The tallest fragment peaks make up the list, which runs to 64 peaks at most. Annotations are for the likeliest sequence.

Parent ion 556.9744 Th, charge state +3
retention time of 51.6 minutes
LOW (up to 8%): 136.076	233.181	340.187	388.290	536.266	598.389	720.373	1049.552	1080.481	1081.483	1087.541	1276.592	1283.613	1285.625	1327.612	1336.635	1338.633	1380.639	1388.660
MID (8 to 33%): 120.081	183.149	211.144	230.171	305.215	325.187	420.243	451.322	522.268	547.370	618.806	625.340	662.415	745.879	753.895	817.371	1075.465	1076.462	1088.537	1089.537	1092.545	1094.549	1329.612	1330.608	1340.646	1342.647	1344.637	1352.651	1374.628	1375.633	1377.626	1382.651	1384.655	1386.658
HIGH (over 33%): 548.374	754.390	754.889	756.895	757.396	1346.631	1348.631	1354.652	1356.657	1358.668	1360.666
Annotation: [(120.081, "immonium F"), (305.215, "tag ion"), (420.243, "b1"), (451.322, "y1"), (598.389, "y2"), (625.340, "y8++"), (1049.552, "y6")]
Candidate: (tmtpro)-DSLSVNEFK(tmtpro) and a sodium ion in place of a proton (+21.982 Da), position not fixed by the fragments - speculative, 25%

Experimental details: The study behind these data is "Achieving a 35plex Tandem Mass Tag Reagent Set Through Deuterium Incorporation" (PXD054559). In terms of species, the sample is from Homo sapiens. Recorded for this sample: material: cells. The protein sample was treated with trypsin for digestion. Fragmentation = HCD.